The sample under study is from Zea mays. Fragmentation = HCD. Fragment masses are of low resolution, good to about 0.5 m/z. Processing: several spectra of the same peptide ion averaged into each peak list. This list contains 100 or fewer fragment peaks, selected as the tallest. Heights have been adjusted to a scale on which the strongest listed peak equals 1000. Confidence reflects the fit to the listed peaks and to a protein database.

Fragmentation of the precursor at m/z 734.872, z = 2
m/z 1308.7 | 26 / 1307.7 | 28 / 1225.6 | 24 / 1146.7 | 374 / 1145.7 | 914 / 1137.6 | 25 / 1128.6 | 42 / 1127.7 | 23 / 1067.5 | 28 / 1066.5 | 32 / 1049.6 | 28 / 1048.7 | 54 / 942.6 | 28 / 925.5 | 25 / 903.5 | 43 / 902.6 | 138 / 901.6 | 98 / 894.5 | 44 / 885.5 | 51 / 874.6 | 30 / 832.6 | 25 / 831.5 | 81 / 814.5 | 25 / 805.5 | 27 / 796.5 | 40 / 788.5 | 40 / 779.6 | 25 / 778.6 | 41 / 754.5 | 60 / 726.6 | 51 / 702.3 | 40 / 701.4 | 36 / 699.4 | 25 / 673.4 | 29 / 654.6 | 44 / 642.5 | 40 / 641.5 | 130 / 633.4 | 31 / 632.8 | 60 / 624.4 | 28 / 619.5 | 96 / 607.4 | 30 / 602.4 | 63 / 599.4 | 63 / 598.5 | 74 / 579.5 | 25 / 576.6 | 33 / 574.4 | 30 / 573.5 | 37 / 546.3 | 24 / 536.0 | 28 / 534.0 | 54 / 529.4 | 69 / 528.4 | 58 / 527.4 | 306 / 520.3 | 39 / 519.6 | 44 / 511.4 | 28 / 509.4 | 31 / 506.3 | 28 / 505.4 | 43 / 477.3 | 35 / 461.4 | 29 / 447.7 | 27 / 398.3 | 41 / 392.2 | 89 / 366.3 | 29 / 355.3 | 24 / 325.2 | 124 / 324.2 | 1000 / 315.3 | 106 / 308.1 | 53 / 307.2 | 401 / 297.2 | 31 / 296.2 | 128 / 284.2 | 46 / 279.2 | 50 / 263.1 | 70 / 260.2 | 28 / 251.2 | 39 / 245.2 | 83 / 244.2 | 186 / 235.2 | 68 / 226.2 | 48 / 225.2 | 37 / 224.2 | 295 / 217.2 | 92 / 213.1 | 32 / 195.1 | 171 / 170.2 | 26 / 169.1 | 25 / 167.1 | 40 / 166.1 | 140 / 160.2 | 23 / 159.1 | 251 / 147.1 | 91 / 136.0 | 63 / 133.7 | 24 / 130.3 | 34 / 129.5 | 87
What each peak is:
ion	m/z
b(2)	324.2
y(10)	1145.7
y(10) isotope	1146.7
y(5)	527.4
y(2)	244.2
y(6)	641.5
a(2)	296.2
y(3)	315.3
y(8)	901.6
y(1)	147.1
y(7)	754.5
y(5) isotope	528.4
y(9)	1048.7
y(2)-H2O	226.2
y(10)-NH3	1128.6
y(6) isotope	642.5
y(5)-H2O	509.4
y(6)-NH3	624.4
y(9) isotope	1049.6
b(7)	942.6
b(9)-NH3	1137.6
b(7)-NH3	925.5
b(10)	1225.6
y(10)-H2O	1127.7
First choice: WHPFFLNPDAPK (prob. 0.99)
Formula: C73H97N17O16
Share of listed intensity explained: 46%
Residues whose order the peaks leave open: W1-H2, P8-D9